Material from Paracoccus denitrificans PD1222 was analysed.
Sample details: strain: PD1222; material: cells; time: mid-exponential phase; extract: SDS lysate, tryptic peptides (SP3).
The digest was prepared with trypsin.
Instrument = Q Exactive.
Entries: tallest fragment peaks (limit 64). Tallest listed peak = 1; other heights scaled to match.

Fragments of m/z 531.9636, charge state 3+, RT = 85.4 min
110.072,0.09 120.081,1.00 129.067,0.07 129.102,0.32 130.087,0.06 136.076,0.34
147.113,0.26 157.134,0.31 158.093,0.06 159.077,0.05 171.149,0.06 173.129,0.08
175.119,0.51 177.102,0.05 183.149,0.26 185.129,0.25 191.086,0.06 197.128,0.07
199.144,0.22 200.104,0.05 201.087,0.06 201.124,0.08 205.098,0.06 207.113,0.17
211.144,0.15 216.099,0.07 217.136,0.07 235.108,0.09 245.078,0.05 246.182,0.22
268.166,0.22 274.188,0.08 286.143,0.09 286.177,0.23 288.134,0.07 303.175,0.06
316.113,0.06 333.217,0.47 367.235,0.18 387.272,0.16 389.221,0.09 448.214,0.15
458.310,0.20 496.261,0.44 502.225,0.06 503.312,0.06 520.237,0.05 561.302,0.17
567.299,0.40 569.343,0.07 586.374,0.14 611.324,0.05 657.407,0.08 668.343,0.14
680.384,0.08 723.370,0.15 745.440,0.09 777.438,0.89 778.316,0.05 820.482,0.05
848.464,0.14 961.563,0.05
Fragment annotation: y1 +R at 175.119; y4 +PSH at 496.261; y5 +A at 567.299; y6 +L at 680.384; y7 +P at 777.438; y7²⁺ at 389.221; y9 +AL at 961.563; b2 +IA at 185.129; y1-NH3 at 158.093; a2 at 157.134; int AS at 159.077; int LP-CO at 183.149; int SF-CO at 207.113; int LP at 211.144; int SF at 235.108; H immonium at 110.072; F immonium at 120.081
Best match: IASFVDALPLAPSHR - 0.99
Error: +0.9 ppm; Share of listed intensity explained: 47%; Cleavages seen: 7 of 14; Taxon: Paracoccus denitrificans; Observed mass: 1592.869 Da; Residues whose order the peaks leave open: I1-A2, S3-D6, A7-L8, P12-H14